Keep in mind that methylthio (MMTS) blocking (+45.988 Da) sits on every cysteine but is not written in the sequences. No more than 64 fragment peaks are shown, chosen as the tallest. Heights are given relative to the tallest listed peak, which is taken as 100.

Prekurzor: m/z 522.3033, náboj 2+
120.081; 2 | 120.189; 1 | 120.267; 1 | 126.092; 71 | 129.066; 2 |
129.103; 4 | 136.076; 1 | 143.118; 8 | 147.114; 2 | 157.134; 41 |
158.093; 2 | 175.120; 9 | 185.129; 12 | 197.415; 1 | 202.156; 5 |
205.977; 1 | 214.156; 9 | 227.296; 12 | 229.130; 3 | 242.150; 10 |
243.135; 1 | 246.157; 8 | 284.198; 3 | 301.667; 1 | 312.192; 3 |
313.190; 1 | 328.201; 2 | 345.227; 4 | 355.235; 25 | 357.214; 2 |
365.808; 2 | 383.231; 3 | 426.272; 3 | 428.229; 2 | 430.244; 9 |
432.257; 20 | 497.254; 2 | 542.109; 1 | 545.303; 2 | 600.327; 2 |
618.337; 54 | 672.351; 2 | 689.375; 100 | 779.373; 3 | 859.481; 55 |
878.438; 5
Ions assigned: 157.134 [a2] | 158.093 [y1-17] | 175.120 [y1] | 185.129 [b2] | 214.156 [a3] | 229.130 [y2-17] | 242.150 [b3] | 243.135 [internal IE] | 246.157 [y2] | 284.198 [internal IGI] | 355.235 [b4] | 430.244 [y7(2+)] | 672.351 [y5-17] | 689.375 [y5] | 859.481 [y7]
Sequence: AIGIEKWAR (uncertain, 50%); AIGLEKWAR (uncertain, 50%)
The I/L forms fit the peaks equally well.
Measured neutral mass: 1042.592 Da

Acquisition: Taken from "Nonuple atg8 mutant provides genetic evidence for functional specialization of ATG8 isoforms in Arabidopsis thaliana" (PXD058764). The biological material was derived from Arabidopsis thaliana. Experimental condition: strain: Col-0; material: seedlings, 7-day-old; extract: streptavidin pull-down of biotinylated proteins, on-bead trypsin digest. The sample was digested using trypsin. Instrument: Orbitrap Exploris 480, HCD.